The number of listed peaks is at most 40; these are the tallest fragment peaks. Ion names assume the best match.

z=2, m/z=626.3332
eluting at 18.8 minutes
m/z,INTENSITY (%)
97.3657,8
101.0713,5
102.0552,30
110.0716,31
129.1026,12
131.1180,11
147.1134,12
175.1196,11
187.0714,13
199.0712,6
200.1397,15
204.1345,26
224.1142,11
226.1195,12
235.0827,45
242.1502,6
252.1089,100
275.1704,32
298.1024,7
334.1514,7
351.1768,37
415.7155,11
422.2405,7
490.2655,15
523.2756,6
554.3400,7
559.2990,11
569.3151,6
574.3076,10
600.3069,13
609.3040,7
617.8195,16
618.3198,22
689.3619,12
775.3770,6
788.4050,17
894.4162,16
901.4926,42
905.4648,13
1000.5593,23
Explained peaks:
147.1134	y1+
204.1345	y2+
275.1704	y3+
422.2405	y4+
559.2990	y5+
788.4050	y7+
901.4926	y8+
1000.5593	y9+
569.3151	y10++
252.1089	b2+
351.1768	b3+
415.7155	b7++
129.1026	y1-H2O+
235.0827	b2-NH3+
334.1514	b3-NH3+
224.1142	a2+
617.8195	precursor-NH3++
101.0713	imm(Q)
110.0716	imm(H)
618.3198	precursor-NH3++ iso1
Top candidate: NHVLTQHFAGK, secure
Mods: none; Matched intensity: 68%; Bond coverage: 9 of 10; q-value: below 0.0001; Protein match: Methionine--tRNA ligase (metG, A1B3P3); Protein positions: 100-110; Organism: Paracoccus denitrificans; Neutral mass: 1250.652 Da

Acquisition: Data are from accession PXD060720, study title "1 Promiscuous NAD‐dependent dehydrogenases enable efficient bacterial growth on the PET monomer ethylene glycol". This one is from Paracoccus denitrificans SD1. The digesting enzyme was trypsin. Fragmentation: HCD; instrument: Orbitrap Exploris 480.